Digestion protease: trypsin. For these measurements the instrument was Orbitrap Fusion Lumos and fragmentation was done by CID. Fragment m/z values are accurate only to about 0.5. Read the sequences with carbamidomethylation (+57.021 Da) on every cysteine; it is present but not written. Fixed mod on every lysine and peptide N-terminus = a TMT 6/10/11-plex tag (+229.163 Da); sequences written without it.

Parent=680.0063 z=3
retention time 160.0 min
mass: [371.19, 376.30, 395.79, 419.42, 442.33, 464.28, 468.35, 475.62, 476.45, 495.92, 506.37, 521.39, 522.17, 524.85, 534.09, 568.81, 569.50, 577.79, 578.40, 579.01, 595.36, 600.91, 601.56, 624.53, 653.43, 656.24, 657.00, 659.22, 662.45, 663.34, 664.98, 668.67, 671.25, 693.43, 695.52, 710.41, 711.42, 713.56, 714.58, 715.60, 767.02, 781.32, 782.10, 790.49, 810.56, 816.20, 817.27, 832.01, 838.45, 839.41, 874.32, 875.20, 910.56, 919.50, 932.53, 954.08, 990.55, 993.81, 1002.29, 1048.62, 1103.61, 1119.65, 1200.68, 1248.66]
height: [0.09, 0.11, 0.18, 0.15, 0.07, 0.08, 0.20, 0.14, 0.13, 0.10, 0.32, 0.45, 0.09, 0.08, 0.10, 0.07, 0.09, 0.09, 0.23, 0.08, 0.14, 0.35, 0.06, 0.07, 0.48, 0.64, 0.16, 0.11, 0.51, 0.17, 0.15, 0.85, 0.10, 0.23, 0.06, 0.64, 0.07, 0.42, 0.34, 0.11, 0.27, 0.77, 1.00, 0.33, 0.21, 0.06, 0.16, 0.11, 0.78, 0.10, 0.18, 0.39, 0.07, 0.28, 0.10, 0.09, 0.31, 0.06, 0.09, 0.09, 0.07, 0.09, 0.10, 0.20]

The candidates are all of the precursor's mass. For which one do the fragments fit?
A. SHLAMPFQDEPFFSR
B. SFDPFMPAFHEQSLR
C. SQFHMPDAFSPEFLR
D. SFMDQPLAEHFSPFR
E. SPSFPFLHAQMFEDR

D, i.e. SFMDQPLAEHFSPFR.

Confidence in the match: firm, 99%
What each peak is:
419.42  y3
506.37  y4
653.43  y5
790.49  y6
395.79  y6 2+
919.50  y7
990.55  y8
495.92  y8 2+
1103.61  y9
1200.68  y10
600.91  y10 2+
664.98  y11 2+
464.28  b2
595.36  b3
710.41  b4
838.45  b5
1048.62  b7
524.85  b7 2+
1119.65  b8
1248.66  b9
693.43  b10 2+
767.02  b11 2+
810.56  b12 2+
932.53  b14 2+
711.42  b4 iso1
839.41  b5 iso1